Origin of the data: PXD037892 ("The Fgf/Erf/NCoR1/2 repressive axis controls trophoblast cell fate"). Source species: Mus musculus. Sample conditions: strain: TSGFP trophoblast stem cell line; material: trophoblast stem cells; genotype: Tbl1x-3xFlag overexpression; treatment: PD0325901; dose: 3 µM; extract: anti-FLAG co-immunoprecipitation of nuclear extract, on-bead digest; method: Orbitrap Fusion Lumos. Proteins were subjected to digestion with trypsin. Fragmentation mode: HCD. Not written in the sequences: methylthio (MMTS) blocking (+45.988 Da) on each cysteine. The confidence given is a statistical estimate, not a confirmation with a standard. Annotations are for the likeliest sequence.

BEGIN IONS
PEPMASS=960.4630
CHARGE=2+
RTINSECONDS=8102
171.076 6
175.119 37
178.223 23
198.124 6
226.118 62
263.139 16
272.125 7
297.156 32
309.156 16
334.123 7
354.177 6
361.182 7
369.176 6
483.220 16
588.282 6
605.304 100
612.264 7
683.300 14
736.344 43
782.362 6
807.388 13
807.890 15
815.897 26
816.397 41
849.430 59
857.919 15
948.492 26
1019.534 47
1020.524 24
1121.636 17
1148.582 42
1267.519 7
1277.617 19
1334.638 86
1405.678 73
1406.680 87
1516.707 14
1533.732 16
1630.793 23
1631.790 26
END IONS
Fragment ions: y1 at 175.119; y3 at 361.182; y5 at 605.304; y6 at 736.344; y7 at 849.430; y8 at 948.492; y9 at 1019.534; y10 at 1148.582; y11 at 1277.617; y12 at 1334.638; y13 at 1405.678; y14 at 1533.732; y15++ at 815.897; b16 at 1630.793; y5-NH3 at 588.282; y14-NH3 at 1516.707; y15-NH3++ at 807.388; b2-H2O at 171.076; b3-H2O at 272.125; b4-H2O at 369.176; internal PQ-CO at 198.124; internal PQ at 226.118; internal PQA at 297.156; internal PQAG at 354.177; internal PQAGE at 483.220; internal PQAGEE at 612.264; y15-NH3++ isotope at 807.890; y15++ isotope at 816.397; y13 isotope at 1406.680; b16 isotope at 1631.790
Plausible peptides:
1. TSTPQAGEEAVLMPFADR, 99%
PTMs: none
Molecular formula: C82H130N22O29S
Theoretical neutral mass: 1918.9095 Da
Error: +1.0 ppm
Backbone bonds with an ion: 14 of 17
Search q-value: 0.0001
Species: Mus musculus
Observed mass: 1918.911 Da
Stretches of unproven order: T1-T3, P14-F15